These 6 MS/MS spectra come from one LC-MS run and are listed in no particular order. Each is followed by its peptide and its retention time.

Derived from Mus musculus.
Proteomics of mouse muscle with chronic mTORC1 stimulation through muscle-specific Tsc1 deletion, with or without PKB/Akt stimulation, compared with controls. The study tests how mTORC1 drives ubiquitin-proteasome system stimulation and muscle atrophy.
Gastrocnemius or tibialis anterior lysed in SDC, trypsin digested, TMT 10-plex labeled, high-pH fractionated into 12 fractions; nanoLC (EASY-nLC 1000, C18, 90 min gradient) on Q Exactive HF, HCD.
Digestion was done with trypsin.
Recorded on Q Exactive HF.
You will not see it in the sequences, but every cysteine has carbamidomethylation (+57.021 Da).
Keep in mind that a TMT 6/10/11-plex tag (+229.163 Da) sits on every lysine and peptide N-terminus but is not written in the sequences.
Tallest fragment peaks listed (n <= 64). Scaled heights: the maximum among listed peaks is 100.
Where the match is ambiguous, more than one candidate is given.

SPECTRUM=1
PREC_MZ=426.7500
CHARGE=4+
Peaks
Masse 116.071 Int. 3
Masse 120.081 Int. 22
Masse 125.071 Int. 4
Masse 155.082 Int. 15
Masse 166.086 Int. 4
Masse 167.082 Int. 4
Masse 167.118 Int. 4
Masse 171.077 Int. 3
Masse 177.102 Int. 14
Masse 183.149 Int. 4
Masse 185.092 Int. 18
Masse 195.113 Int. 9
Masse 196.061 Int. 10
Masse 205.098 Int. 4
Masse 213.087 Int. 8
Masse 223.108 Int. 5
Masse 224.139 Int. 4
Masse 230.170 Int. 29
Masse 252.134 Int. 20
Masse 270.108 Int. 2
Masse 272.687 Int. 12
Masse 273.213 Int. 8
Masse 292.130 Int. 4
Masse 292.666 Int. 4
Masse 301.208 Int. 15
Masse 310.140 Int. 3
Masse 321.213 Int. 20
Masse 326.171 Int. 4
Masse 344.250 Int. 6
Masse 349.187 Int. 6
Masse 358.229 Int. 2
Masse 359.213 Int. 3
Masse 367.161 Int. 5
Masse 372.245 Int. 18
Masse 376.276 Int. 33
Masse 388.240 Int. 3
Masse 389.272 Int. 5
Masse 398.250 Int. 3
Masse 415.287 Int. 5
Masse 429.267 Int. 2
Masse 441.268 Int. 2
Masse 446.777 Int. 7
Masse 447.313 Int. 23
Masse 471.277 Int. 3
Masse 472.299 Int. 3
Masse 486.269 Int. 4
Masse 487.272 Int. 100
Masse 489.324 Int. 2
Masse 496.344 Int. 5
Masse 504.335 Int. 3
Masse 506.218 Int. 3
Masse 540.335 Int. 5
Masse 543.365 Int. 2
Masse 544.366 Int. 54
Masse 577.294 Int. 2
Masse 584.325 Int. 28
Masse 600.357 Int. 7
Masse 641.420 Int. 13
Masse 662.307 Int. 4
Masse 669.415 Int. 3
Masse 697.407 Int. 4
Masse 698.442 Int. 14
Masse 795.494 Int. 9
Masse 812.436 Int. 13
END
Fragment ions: 155.082: PG internal, 167.118: PP-CO internal, 185.092: DP-CO internal, 195.113: PP internal, 213.087: DP internal, 230.170: cleaved tag, 252.134: PPG internal, 272.687: y3^2+, 273.213: a1, 301.208: b1, 310.140: DPP internal, 321.213: y4^2+, 326.171: DPI internal, 344.250: a2, 349.187: PPGP internal, 367.161: DPPG internal, 372.245: b2, 376.276: y1, 398.250: y6^2+, 446.777: y7^2+, 447.313: y2, 487.272: b3, 544.366: y3, 584.325: b4, 600.357: y10-H2O^2+, 641.420: y4, 669.415: a5, 697.407: b5, 698.442: y5, 795.494: y6, 812.436: b6
Interpretation: AADPIDPPGPPAK (99%)
Retention time: 47.2 min

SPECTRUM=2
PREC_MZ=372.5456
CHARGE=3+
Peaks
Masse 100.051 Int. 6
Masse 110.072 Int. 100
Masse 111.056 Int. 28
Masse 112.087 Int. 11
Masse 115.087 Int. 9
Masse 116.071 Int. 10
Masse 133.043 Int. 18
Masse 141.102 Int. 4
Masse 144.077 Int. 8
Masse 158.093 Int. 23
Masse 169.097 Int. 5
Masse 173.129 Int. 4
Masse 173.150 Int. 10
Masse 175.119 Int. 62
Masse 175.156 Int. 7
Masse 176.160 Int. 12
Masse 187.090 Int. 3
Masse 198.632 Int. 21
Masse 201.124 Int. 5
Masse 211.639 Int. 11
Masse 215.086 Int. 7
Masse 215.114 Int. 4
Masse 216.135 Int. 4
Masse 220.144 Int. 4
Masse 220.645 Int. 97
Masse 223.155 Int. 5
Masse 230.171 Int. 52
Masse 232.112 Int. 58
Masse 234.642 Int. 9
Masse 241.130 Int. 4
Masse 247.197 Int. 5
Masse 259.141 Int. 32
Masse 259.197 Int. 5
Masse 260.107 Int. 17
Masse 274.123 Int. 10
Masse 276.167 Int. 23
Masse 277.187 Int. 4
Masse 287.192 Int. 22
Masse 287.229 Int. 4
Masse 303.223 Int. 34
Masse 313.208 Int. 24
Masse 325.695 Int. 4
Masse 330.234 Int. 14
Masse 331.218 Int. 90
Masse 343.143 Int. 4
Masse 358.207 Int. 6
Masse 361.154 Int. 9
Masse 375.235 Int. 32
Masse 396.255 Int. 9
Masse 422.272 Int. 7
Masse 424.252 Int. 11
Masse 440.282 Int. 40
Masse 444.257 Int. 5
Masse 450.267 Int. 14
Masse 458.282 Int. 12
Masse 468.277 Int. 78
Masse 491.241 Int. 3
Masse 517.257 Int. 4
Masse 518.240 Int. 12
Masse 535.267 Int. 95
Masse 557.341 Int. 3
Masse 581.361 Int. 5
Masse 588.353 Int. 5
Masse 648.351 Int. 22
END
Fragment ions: 110.072: immonium H, 112.087: immonium R-NH3, 133.043: immonium C(cam), 158.093: y1-NH3, 173.129: VT-CO internal, 175.119: y1, 201.124: VT internal, 230.171: cleaved tag, 232.112: CV-CO internal, 234.642: b2^2+, 259.141: y2-NH3, 260.107: CV internal, 274.123: IC internal, 276.167: y2, 303.223: a1, 331.218: b1, 343.143: CVT-H2O internal, 358.207: y3-NH3, 361.154: CVT internal, 375.235: y3, 440.282: a2, 450.267: b2-H2O, 468.277: b2, 517.257: y4-H2O, 518.240: y4-NH3, 535.267: y4, 581.361: b3, 648.351: y5
Interpretation: THICVTR (99%)
Retention time: 21.8 min

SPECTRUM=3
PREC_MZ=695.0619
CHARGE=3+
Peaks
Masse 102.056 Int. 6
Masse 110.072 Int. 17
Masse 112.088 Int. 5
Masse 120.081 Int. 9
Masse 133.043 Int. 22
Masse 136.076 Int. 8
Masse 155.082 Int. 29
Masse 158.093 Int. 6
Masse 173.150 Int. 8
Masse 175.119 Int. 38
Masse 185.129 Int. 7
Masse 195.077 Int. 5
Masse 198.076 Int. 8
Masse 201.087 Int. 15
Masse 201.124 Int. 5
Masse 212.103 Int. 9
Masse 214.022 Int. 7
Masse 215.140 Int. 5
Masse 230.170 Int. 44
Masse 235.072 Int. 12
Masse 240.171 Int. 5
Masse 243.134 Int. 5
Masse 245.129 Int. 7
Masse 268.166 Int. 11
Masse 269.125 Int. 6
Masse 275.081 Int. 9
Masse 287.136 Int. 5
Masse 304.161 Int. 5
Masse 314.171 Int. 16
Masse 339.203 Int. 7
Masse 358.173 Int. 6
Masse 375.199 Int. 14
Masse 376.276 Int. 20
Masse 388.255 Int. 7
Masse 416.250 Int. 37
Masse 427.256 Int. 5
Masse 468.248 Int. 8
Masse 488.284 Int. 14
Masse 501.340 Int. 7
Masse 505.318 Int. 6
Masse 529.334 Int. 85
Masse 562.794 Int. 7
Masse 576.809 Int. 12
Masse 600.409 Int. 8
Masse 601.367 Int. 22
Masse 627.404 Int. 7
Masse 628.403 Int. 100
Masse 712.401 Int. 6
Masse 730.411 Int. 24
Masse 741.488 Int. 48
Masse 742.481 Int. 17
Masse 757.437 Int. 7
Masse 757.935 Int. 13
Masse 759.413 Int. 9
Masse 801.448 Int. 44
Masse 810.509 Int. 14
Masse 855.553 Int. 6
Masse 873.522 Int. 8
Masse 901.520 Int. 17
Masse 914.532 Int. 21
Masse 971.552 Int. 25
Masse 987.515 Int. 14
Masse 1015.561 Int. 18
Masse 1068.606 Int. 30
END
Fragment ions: 102.056: immonium E, 112.088: immonium R-NH3, 133.043: immonium C(cam), 155.082: PG internal, 158.093: y1-NH3, 175.119: y1, 185.129: LA internal, 201.087: AE internal, 212.103: NP internal, 215.140: EI-CO internal, 230.170: cleaved tag, 243.134: EI internal, 268.166: PGL internal, 269.125: NPG internal, 275.081: CN internal, 287.136: y2-NH3, 304.161: y2, 314.171: LAE internal, 339.203: PGLA internal, 358.173: y3-NH3, 375.199: y3, 388.255: a1, 416.250: b1, 427.256: LAEI internal, 468.248: PGLAE internal, 488.284: y4, 501.340: a2, 529.334: b2, 600.409: a3, 601.367: y5, 628.403: b3, 712.401: y6-H2O, 730.411: y6, 741.488: b4, 801.448: y7, 873.522: a5, 901.520: b5, 914.532: y8, 971.552: y9, 1015.561: b6, 1068.606: y10
Interpretation: WLVLCNPGLAEIIAER (99%)
Retention time: 93.8 min

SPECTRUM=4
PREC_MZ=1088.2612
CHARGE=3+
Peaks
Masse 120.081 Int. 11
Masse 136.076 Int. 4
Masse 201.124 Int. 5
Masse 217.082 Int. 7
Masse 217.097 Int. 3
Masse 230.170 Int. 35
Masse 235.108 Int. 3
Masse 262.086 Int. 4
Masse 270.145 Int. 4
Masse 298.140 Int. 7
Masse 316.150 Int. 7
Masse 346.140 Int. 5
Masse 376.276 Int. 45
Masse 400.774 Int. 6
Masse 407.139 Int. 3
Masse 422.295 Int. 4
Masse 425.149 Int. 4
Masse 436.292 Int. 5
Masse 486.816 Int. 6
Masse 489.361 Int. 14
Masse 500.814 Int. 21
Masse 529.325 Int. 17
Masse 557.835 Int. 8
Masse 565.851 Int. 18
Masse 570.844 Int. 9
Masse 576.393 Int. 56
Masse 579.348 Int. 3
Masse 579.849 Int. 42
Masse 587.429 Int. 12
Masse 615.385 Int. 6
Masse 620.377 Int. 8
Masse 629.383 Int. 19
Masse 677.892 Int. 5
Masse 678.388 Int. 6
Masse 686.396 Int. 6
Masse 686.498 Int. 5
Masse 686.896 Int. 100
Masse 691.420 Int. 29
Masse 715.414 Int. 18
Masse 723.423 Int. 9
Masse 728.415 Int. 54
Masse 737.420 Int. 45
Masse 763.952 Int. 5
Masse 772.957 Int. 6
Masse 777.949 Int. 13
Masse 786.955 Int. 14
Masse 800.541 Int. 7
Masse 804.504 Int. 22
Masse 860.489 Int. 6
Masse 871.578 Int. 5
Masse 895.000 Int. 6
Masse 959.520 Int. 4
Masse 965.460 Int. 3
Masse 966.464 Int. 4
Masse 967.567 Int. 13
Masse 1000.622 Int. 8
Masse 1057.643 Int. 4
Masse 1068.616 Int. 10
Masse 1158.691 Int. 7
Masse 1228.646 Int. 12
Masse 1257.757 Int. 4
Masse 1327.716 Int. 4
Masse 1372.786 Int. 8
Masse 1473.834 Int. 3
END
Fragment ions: 120.081: immonium F, 136.076: immonium Y, 201.124: TV internal, 217.082: DT internal, 217.097: FS-H2O internal, 230.170: cleaved tag, 235.108: FS internal, 262.086: CT internal, 298.140: TVD-H2O internal, 316.150: TVD internal, 376.276: y1, 400.774: b3^2+, 407.139: CTY-H2O internal, 425.149: CTY internal, 436.292: b4^2+, 489.361: y2, 500.814: b5^2+, 529.325: b6^2+, 570.844: b7-H2O^2+, 576.393: y3, 579.849: b7^2+, 587.429: b1, 620.377: b8-H2O^2+, 629.383: b8^2+, 677.892: b9-H2O^2+, 678.388: b9-NH3^2+, 686.498: b2, 686.896: b9^2+, 691.420: y4, 728.415: b10-H2O^2+, 737.420: b10^2+, 777.949: b11-H2O^2+, 786.955: b11^2+, 800.541: b3, 804.504: y5, 860.489: b12^2+, 871.578: b4, 895.000: b13-H2O^2+, 959.520: b14-H2O^2+, 967.567: y6, 1000.622: b5, 1057.643: b6, 1068.616: y7, 1158.691: b7, 1228.646: y8, 1257.757: b8, 1327.716: y9, 1372.786: b9, 1473.834: b10
Interpretation: KVNAEGTVDTVFSEVCTYLDSLK (99%)
Retention time: 96.0 min

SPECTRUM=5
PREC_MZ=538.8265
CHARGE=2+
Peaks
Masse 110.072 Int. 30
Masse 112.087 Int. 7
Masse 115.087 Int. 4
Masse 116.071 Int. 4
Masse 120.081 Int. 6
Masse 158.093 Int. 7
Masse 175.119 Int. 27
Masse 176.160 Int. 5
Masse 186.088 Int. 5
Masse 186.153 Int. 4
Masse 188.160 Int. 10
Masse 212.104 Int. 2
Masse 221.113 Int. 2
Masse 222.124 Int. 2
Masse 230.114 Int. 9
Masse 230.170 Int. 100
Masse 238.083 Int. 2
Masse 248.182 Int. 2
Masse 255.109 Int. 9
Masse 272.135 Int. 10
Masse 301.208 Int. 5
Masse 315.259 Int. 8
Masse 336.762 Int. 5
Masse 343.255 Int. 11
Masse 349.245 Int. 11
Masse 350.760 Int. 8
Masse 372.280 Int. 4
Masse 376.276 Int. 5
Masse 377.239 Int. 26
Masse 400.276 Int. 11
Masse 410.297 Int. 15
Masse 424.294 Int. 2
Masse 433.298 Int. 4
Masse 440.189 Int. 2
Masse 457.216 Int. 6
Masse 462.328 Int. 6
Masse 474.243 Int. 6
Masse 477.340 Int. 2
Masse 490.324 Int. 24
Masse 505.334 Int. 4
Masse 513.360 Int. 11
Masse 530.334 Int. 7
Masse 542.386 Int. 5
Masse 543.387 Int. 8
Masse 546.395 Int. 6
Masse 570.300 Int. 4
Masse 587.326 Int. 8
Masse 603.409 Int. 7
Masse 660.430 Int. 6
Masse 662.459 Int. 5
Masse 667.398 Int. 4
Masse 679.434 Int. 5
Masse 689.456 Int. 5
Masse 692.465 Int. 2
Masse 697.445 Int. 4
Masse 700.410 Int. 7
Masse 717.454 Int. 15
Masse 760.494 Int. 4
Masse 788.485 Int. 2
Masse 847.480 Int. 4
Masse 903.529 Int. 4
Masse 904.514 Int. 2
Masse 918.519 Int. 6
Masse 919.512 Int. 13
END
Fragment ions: 112.087: immonium R-NH3, 120.081: immonium F, 158.093: y1-NH3, 175.119: y1, 186.088: GGA internal, 230.170: cleaved tag, 272.135: y2-NH3, 349.245: a1, 377.239: b1, 457.216: y5-NH3, 462.328: a2, 474.243: y5, 490.324: b2, 570.300: y6-NH3, 587.326: y6, 603.409: b3, 660.430: b4, 689.456: a5, 700.410: y7, 717.454: b5, 760.494: a6, 788.485: b6
Interpretation: FIIGGANR (99%)
Retention time: 46.7 min

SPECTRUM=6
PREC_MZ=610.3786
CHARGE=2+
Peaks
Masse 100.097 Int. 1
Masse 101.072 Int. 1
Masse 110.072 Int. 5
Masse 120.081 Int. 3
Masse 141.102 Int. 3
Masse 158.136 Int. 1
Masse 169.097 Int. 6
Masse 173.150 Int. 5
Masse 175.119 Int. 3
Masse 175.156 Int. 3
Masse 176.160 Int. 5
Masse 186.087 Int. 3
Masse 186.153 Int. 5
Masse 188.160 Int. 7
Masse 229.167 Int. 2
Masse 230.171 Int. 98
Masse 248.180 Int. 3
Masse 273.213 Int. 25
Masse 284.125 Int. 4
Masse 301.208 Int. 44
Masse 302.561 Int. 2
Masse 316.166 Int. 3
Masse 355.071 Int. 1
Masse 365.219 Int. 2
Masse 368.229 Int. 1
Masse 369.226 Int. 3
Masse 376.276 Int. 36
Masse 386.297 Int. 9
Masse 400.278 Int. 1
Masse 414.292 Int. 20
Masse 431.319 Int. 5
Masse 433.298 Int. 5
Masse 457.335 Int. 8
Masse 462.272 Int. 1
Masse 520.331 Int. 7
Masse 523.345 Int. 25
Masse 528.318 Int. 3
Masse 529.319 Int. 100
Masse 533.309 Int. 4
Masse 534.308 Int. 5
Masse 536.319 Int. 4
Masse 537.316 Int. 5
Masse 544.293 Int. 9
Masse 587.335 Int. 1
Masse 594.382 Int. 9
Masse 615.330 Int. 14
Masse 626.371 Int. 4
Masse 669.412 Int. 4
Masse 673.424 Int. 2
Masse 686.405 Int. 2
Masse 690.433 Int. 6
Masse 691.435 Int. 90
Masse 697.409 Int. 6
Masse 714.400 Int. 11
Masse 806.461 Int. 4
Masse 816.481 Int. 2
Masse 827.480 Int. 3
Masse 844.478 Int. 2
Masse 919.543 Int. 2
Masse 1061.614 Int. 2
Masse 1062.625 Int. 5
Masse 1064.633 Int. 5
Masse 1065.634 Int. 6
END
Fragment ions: 120.081: immonium F, 141.102: PA-CO internal, 169.097: PA internal, 230.171: cleaved tag, 273.213: a1, 284.125: DPA internal, 301.208: b1, 316.166: PAF internal, 376.276: y1, 386.297: a2, 414.292: b2, 523.345: y2, 529.319: b3, 594.382: y3, 626.371: b4, 669.412: a5, 673.424: y4-H2O, 691.435: y4, 697.409: b5, 806.461: y5, 816.481: a6, 844.478: b6, 919.543: y6
Interpretation: ALDPAFK (99%)
Likely co-fragmented peptide: NAEAVLQGQGLSGK/3 at m/z 610.69, with 433.298: y2, 520.331: y3, 544.293: b3, 615.330: b4, 690.433: y5, 714.400: b5, 827.480: b6
Retention time: 49.1 min